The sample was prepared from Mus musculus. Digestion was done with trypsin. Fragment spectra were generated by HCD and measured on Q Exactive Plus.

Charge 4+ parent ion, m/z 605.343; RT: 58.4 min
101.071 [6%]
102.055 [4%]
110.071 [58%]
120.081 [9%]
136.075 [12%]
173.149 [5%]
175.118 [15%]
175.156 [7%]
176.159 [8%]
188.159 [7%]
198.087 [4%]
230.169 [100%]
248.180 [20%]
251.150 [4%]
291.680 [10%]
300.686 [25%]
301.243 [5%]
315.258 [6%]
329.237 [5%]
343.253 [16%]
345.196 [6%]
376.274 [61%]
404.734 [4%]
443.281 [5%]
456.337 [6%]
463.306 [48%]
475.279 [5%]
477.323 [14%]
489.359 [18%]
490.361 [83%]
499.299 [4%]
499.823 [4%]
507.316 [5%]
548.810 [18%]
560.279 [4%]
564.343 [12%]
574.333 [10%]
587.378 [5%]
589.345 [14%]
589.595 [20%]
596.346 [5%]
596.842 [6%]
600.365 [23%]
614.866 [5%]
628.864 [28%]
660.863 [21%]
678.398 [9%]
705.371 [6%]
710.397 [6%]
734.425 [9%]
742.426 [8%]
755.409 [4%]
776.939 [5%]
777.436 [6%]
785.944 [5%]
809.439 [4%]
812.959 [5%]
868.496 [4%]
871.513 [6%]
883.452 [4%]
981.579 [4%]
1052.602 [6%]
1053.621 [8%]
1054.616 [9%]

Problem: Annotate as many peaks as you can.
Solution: y1+ +K[TMT6plex] (376.274), y2+ +S (463.306), y3+ +H (600.365), y3++ (300.686), y6+ +SAL (871.513), b4++ (475.279), b6++ +LE (596.346), b7++ +E (660.863), b8++ +V (710.397), y3-H2O++ (291.680), parent-CH4SO++++ (589.345), immonium Q (101.071), immonium E (102.055), immonium H (110.071), whole tag (230.169), parent-CH4SO++++ M+1 (589.595), b6++ M+1 (596.842)

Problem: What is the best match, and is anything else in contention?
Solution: [TMT6plex]-M[Oxidation]K[TMT6plex]TNLEEVQSALHSK[TMT6plex]
Confidence in the match: firm, 99%

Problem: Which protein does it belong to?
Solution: Kinesin-like protein KIF15 (Kif15, Q6P9L6), residues 1266 to 1280.

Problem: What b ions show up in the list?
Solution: b4, b6, b7 and b8.

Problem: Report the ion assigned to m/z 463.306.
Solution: The ion at m/z 463.306 is y2+, corresponding to the last 2 residues (SK), charge 1+.

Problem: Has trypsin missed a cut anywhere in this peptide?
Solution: 1 (after K2).